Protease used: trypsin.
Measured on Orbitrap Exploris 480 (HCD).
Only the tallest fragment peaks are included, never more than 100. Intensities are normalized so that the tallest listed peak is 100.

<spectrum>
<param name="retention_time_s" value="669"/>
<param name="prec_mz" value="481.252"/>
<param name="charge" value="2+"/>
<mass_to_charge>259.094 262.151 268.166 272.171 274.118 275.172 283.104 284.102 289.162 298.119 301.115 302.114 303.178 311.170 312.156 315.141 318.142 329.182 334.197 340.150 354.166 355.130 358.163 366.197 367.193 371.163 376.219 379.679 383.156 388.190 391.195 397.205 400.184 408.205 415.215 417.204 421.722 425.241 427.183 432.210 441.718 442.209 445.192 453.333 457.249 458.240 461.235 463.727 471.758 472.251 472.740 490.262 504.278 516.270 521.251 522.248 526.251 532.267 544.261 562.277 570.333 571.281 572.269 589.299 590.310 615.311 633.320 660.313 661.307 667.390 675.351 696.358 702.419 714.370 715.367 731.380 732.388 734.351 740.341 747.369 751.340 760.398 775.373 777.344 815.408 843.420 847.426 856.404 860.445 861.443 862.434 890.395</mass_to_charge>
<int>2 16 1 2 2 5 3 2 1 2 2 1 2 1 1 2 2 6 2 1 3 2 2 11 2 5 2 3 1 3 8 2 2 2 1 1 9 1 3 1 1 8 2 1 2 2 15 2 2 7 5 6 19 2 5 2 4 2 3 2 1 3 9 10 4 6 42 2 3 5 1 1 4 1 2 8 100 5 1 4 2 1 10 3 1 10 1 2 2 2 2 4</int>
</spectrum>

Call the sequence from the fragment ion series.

The precursor at m/z 481.252, charge 2+, has a neutral mass of 960.489 Da.

y fragments, read from the C-terminus, starting with one water and one proton (19.018):
y2 262.151: +243.133 = perhaps D + K, or R + S (order unknown)
y3 391.195: +129.044 = E
y4 504.278: +113.083 = L/I
y5 633.320: +129.042 = E
y6 732.388: +99.068 = V
y7 860.445: +128.057 = Q
Step from the final y ion to the whole peptide (MH+): 101.05 = T

So far the sequence reads TQVELE{243.133}, with masses in place of the unread parts. L = Leu or Ile.

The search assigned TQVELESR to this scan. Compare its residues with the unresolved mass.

243.133 = SR (calculated 243.133)
The peptide's calculated mass is 960.488 Da.

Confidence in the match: confident
Annotated peaks: 262.151 is y2+, 311.170 is b3-H2O+, 312.156 is b3-NH3+, 329.182 is b3+, 391.195 is y3+, 421.722 is y7-H2O++, 472.251 is parent-H2O++, 472.740 is parent-NH3++, 504.278 is y4+, 615.311 is y5-H2O+, 633.320 is y5+, 715.367 is y6-NH3+, 732.388 is y6+, 843.420 is y7-NH3+, 860.445 is y7+, 861.443 is y7+ M+1